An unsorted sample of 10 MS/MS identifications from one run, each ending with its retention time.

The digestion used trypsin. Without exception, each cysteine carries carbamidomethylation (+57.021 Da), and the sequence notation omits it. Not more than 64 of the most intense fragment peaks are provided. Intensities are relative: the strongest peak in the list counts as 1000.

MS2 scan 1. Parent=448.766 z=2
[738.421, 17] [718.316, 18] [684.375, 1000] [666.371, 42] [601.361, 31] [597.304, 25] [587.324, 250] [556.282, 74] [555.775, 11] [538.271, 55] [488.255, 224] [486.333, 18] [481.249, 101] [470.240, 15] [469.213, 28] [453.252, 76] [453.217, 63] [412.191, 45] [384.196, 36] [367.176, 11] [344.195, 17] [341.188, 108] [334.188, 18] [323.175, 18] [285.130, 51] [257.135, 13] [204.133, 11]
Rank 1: IVPVFHGK - almost certain
Identified fragments:
| m/z | ion |
|---|---|
| 204.133 | y2 |
| 257.135 | internal FH-CO |
| 285.130 | internal FH |
| 341.188 | y3 |
| 344.195 | internal PVF |
| 384.196 | internal VFH |
| 481.249 | internal PVFH |
| 488.255 | y4 |
| 538.271 | internal PVFHG |
| 587.324 | y5 |
| 684.375 | y6 |
Retention time: 11.8 min

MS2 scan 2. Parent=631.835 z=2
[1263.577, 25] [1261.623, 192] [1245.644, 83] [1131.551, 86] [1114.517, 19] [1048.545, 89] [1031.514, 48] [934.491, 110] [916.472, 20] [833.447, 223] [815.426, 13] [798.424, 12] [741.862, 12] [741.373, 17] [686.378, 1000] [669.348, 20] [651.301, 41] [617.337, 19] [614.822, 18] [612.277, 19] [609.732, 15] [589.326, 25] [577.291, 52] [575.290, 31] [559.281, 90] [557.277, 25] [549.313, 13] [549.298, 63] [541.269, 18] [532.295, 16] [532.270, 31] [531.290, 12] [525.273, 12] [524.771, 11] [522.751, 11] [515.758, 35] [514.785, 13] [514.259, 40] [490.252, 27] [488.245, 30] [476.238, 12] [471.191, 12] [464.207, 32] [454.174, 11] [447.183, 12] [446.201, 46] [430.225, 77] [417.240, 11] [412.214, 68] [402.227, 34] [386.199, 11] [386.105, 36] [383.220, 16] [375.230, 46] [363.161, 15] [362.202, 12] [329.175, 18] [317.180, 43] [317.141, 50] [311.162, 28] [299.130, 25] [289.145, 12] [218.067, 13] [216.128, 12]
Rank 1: ITNTFPVDVTR - almost certain
Identified fragments:
| m/z | ion |
|---|---|
| 299.130 | internal TNT-H2O |
| 317.141 | internal TNT |
| 329.175 | b3 |
| 363.161 | internal NTF |
| 375.230 | y3 |
| 412.214 | b4-H2O |
| 430.225 | b4 |
| 464.207 | internal TNTF |
| 490.252 | y4 |
| 515.758 | y9-H2O++ |
| 524.771 | y9++ |
| 525.273 | y9++ 13C |
| 549.298 | a5 |
| 559.281 | b5-H2O |
| 575.290 | y10++ |
| 577.291 | b5 |
| 589.326 | y5 |
| 669.348 | y6-NH3 |
| 686.378 | y6 |
| 815.426 | y7-H2O |
| 833.447 | y7 |
| 916.472 | y8-H2O |
| 934.491 | y8 |
| 1031.514 | y9-NH3 |
| 1048.545 | y9 |
| 1131.551 | y10-H2O |
Retention time: 39.3 min

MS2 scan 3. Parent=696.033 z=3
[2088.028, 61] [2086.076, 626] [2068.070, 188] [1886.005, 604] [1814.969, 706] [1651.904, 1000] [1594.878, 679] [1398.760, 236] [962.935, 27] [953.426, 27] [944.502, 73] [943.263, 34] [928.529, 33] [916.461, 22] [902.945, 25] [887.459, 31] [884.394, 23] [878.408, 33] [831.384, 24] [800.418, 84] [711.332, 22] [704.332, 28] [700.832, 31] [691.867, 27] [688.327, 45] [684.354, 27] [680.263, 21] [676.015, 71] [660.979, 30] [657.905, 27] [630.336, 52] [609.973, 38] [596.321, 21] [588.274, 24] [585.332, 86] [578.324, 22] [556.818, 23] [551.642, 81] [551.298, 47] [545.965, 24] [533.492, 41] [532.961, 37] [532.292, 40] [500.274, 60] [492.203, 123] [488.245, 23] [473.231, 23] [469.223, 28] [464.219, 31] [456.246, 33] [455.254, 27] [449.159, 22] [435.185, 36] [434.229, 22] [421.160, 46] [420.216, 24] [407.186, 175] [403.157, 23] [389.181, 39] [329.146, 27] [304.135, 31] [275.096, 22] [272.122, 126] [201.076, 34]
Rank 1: AEAYGPVTQGIAKPVNDLSR - almost certain
Identified fragments:
| m/z | ion |
|---|---|
| 272.122 | b3 |
| 389.181 | internal AYGP |
| 435.185 | b4 |
| 456.246 | y8-NH3++ |
| 473.231 | y4-NH3 |
| 492.203 | b5 |
| 500.274 | y9++ |
| 556.818 | y10++ |
| 585.332 | y11++ |
| 688.327 | b7 |
| 800.418 | y7 |
| 928.529 | y8 |
| 1398.760 | y13 |
| 1594.878 | y15 |
| 1651.904 | y16 |
| 1814.969 | y17 |
| 1886.005 | y18 |
| 2086.076 | prec |
Retention time: 40.6 min

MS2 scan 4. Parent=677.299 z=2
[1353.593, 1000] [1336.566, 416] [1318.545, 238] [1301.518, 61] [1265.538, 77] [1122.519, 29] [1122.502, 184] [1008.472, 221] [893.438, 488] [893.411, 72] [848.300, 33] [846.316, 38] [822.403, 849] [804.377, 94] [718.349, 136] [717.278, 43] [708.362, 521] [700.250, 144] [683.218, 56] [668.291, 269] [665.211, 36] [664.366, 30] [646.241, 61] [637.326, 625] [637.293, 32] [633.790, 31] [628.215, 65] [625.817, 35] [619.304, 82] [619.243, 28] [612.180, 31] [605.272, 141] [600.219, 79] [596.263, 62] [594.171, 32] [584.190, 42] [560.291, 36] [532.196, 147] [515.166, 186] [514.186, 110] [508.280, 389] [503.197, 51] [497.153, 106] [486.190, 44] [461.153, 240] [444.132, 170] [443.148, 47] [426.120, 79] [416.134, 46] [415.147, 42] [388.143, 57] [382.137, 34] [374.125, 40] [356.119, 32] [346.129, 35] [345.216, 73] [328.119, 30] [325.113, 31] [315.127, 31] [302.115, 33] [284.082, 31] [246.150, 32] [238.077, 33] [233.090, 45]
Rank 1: SGSNDANAEYVAR - almost certain
Identified fragments:
| m/z | ion |
|---|---|
| 246.150 | y2 |
| 315.127 | internal NAE |
| 328.119 | b4-H2O |
| 345.216 | y3 |
| 346.129 | b4 |
| 374.125 | internal GSND |
| 388.143 | internal SNDA |
| 443.148 | b5-H2O |
| 444.132 | b5-NH3 |
| 461.153 | b5 |
| 508.280 | y4 |
| 514.186 | b6-H2O |
| 515.166 | b6-NH3 |
| 532.196 | b6 |
| 596.263 | y11-H2O++ |
| 605.272 | y11++ |
| 619.304 | y5-H2O |
| 633.790 | y12++ |
| 637.326 | y5 |
| 646.241 | b7 |
| 668.291 | prec-H2O++ |
| 700.250 | b8-NH3 |
| 708.362 | y6 |
| 717.278 | b8 |
| 822.403 | y7 |
| 846.316 | b9 |
| 893.438 | y8 |
| 1008.472 | y9 |
| 1122.519 | y10 |
| 1353.593 | prec |
Retention time: 7.3 min

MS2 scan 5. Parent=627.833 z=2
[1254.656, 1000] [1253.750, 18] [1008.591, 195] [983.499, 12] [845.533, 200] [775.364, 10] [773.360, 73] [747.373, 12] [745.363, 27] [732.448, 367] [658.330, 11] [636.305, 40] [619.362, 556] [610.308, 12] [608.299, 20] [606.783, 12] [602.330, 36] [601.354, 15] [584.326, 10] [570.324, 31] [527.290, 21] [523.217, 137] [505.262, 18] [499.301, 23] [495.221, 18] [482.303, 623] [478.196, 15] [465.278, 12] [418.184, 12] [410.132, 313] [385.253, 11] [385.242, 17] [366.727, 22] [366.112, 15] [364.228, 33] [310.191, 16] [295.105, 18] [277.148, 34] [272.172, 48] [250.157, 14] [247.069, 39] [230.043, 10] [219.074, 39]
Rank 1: DMYILHPLPR - almost certain
Identified fragments:
| m/z | ion |
|---|---|
| 219.074 | a2 |
| 247.069 | b2 |
| 272.172 | y2 |
| 310.191 | y5++ |
| 366.727 | y6++ |
| 385.253 | y3 |
| 410.132 | b3 |
| 465.278 | y4-NH3 |
| 482.303 | y4 |
| 495.221 | a4 |
| 523.217 | b4 |
| 570.324 | y9++ |
| 602.330 | y5-NH3 |
| 619.362 | y5 |
| 636.305 | b5 |
| 732.448 | y6 |
| 745.363 | a6 |
| 773.360 | b6 |
| 845.533 | y7 |
| 983.499 | b8 |
| 1008.591 | y8 |
| 1254.656 | prec |
Retention time: 47.6 min

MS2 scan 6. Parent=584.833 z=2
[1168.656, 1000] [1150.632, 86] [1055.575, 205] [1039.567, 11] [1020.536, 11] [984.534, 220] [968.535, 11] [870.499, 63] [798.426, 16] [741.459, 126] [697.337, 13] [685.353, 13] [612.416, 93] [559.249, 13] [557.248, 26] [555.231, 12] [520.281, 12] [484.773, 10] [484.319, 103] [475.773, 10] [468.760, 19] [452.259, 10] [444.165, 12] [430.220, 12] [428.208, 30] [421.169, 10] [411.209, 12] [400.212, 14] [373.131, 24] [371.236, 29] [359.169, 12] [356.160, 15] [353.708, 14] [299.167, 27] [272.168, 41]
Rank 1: IANEEKLVPR - almost certain
Identified fragments:
| m/z | ion |
|---|---|
| 272.168 | y2 |
| 299.167 | b3 |
| 371.236 | y3 |
| 373.131 | internal NEE |
| 400.212 | a4 |
| 428.208 | b4 |
| 444.165 | internal ANEE |
| 484.319 | y4 |
| 557.248 | b5 |
| 612.416 | y5 |
| 685.353 | b6 |
| 741.459 | y6 |
| 798.426 | b7 |
| 870.499 | y7 |
| 984.534 | y8 |
| 1055.575 | y9 |
| 1168.656 | prec |
Retention time: 12.9 min

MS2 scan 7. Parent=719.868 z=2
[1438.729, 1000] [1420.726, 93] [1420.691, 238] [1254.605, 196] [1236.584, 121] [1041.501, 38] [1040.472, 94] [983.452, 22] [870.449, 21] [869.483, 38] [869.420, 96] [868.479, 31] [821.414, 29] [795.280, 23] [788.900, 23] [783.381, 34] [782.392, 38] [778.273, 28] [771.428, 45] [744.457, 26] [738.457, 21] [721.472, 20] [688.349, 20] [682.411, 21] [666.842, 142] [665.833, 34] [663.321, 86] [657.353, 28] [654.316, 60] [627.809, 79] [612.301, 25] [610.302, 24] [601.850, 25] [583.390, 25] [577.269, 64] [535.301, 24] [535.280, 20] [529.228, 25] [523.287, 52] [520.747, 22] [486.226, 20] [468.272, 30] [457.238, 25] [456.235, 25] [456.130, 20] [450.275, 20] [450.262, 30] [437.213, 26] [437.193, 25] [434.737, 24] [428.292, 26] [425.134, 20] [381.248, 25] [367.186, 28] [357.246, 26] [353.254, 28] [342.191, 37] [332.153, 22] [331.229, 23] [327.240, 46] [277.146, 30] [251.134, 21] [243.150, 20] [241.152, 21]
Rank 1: LATLGNSAGMYGGVK - almost certain
Identified fragments:
| m/z | ion |
|---|---|
| 381.248 | b4-H2O |
| 520.747 | y11++ |
| 523.287 | y5 |
| 627.809 | y13++ |
| 654.316 | y6 |
| 657.353 | b7 |
| 663.321 | y14++ |
| 782.392 | y8 |
| 869.420 | y9 |
| 983.452 | y10 |
| 1040.472 | y11 |
| 1236.584 | y13-H2O |
| 1254.605 | y13 |
| 1438.729 | prec |
Retention time: 34.3 min

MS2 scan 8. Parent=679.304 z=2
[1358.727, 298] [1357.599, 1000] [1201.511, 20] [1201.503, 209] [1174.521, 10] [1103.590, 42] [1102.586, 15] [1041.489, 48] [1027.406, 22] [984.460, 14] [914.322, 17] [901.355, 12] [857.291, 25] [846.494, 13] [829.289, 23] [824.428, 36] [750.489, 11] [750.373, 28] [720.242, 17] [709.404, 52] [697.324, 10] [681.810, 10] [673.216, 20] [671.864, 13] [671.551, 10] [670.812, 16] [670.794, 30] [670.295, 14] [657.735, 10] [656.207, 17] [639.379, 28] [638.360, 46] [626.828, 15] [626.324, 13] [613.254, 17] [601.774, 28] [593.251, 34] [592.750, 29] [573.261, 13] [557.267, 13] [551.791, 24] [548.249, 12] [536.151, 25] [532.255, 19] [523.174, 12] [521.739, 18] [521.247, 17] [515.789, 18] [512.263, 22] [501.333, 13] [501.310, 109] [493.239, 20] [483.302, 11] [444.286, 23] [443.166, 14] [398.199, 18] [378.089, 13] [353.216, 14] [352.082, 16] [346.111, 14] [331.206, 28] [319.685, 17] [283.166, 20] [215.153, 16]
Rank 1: GVCGCDAHGIVGR - almost certain
Identified fragments:
| m/z | ion |
|---|---|
| 319.685 | y6++ |
| 331.206 | y3 |
| 444.286 | y4 |
| 501.310 | y5 |
| 521.247 | y10++ |
| 592.750 | y11-NH3++ |
| 593.251 | y11-NH3++ 13C |
| 638.360 | y6 |
| 670.295 | prec-H2O++ |
| 670.794 | prec-NH3++ |
| 709.404 | y7 |
| 720.242 | b7 |
| 824.428 | y8 |
| 857.291 | b8 |
| 914.322 | b9 |
| 984.460 | y9 |
| 1027.406 | b10 |
| 1041.489 | y10 |
| 1201.511 | y11 |
| 1357.599 | prec |
Retention time: 10.0 min

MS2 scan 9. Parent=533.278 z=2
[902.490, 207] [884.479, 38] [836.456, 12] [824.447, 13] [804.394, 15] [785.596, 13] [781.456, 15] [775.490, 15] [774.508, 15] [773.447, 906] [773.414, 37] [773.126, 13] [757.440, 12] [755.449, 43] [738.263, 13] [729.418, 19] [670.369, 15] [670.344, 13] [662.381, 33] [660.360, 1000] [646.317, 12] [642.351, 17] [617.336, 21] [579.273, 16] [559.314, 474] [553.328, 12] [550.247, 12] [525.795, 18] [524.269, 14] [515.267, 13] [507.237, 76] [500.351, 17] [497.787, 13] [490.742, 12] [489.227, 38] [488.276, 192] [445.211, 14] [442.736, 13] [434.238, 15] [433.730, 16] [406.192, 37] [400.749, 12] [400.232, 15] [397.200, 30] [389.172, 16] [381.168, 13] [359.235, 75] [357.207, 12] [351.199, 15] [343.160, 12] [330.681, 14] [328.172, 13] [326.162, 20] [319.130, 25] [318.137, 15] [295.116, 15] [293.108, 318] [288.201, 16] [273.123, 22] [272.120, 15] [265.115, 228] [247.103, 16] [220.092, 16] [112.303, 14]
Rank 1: YELTAEALR - almost certain
Identified fragments:
| m/z | ion |
|---|---|
| 265.115 | a2 |
| 272.120 | internal AEA |
| 288.201 | y2 |
| 293.108 | b2 |
| 330.681 | y6++ |
| 359.235 | y3 |
| 406.192 | b3 |
| 442.736 | y8-H2O++ |
| 488.276 | y4 |
| 489.227 | b4-H2O |
| 507.237 | b4 |
| 524.269 | prec-H2O++ |
| 559.314 | y5 |
| 642.351 | y6-H2O |
| 660.360 | y6 |
| 773.447 | y7 |
| 884.479 | y8-H2O |
| 902.490 | y8 |
Retention time: 32.2 min

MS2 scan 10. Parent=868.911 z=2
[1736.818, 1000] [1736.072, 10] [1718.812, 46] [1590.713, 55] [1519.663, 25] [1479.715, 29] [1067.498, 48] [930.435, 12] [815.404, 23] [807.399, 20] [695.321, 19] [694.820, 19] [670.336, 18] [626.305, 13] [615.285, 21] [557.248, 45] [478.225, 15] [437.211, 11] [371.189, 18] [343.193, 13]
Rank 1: AADLDAIHDTVHEMAK - almost certain
Identified fragments:
| m/z | ion |
|---|---|
| 343.193 | a4 |
| 371.189 | b4 |
| 437.211 | internal DAIH |
| 478.225 | y4 |
| 557.248 | b6 |
| 615.285 | y5 |
| 626.305 | y11++ |
| 670.336 | b7 |
| 694.820 | b13++ |
| 695.321 | b13++ 13C |
| 807.399 | b8 |
| 815.404 | y7 |
| 930.435 | y8 |
| 1067.498 | y9 |
| 1479.715 | y13 |
| 1519.663 | b14 |
| 1590.713 | b15 |
| 1736.818 | prec |
Retention time: 33.4 min